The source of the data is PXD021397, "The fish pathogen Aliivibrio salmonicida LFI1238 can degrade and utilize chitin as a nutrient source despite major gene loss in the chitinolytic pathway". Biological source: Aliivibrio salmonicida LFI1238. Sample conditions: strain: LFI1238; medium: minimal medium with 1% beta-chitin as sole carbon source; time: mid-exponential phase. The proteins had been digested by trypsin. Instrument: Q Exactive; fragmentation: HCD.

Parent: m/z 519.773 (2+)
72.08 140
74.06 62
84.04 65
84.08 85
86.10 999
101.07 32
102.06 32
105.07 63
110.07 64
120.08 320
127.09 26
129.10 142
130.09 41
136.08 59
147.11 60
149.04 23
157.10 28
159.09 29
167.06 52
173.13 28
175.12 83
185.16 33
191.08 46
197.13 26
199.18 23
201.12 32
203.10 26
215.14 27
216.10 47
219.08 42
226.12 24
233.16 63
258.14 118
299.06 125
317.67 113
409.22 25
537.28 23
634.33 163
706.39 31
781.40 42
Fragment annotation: 84.04: imm. Q-NH3, 86.10: imm. L/I, 101.07: imm. Q, 120.08: imm. F, 175.12: y1, 216.10: int(QS), 226.12: int(PQ), 258.14: b3, 317.67: y5^2, 409.22: y3, 537.28: y4, 634.33: y5, 781.40: y6
Suggested sequence: SGIFPQSFR [0.99]
Mods: none
Formula: C48H71N13O13
Cleavages seen: 5 of 8
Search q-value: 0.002
Protein: Exported protein (VSAL_I2192, B6EIK7)
Taxon: Aliivibrio salmonicida
Peptide ends: one end was not made by the enzyme